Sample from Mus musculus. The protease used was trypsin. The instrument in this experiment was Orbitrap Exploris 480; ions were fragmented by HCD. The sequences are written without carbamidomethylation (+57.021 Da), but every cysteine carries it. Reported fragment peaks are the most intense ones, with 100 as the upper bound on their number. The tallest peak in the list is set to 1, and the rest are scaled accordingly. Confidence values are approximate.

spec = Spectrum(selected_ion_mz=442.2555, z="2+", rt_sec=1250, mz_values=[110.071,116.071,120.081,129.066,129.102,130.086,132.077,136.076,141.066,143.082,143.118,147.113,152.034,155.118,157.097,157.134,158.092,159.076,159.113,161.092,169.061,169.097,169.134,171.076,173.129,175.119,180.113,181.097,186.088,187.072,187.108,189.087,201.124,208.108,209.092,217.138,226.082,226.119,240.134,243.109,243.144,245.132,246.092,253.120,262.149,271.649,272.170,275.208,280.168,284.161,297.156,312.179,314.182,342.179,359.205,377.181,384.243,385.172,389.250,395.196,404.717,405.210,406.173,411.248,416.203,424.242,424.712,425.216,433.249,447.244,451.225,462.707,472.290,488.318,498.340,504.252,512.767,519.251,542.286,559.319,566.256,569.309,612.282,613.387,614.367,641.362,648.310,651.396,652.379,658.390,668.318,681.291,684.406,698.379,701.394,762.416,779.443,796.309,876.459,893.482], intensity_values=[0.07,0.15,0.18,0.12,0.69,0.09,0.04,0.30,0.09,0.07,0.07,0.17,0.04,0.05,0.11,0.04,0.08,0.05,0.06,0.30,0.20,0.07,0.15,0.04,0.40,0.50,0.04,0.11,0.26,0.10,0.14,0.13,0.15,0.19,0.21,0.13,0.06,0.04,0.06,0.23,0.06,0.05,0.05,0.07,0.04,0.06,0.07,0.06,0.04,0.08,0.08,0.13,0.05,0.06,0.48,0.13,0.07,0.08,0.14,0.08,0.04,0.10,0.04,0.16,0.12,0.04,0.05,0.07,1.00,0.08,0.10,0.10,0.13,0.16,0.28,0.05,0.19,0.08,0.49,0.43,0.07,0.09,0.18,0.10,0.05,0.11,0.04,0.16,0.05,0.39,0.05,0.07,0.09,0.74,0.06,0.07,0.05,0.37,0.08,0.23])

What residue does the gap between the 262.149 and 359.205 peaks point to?
The spacing of 97.056 matches proline (P), whose residue mass is 97.053.

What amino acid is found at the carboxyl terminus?
Residue: arginine (R).

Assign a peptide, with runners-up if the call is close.
QPVSLPSR
Estimated confidence: firm, 99%

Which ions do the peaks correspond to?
{"y1": 175.119, "y2": 262.149, "y3": 359.205, "y4": 472.290, "y5": 559.319, "y5++": 280.168, "y6": 658.390, "b2": 226.119, "y1-NH3": 158.092, "y3-NH3": 342.179, "y5-NH3": 542.286, "y5-NH3++": 271.649, "y6-NH3": 641.362, "b2-H2O": 208.108, "b2-NH3": 209.092, "b4-NH3": 395.196, "prec-H2O++": 433.249, "internal PVS": 284.161}
Likely also present: TSLMNQYVNKK, 3+, precursor 442.57. Ions: y1 147.113, b2 189.087, y2 275.208, y3 389.250, y4 488.318, y6 779.443, y7 893.482